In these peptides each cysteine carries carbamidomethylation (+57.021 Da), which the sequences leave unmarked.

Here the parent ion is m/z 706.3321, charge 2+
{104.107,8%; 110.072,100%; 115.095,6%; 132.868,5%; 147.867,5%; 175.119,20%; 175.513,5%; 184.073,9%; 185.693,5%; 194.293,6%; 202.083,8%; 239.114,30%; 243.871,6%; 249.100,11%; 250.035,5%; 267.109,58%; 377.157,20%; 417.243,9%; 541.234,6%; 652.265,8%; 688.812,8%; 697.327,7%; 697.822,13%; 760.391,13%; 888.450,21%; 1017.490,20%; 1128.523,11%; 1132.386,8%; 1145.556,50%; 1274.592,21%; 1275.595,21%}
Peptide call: HEQEQSQQLER (secure, 99%)
Modifications: none
Molecular formula: C56H90N20O23
Monoisotopic mass: 1410.6488 Da
Precursor error: +0.6 ppm
Cleavages seen: 7 of 10
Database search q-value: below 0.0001
Residues whose order the peaks leave open: S6-Q8, L9-E10
Ion assignments:
110.072  H immonium
267.109  b2
1145.556  y9
239.114  a2
888.450  y7
1275.595  y10+i
1274.592  y10
1017.490  y8
377.157  b3-H2O
175.119  y1
697.822  parent-NH3²⁺
760.391  y6
1128.523  y9-NH3
249.100  b2-H2O
417.243  y3
652.265  b5
697.327  parent-H2O²⁺

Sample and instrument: Digestion protease: trypsin. The method of fragmentation was HCD.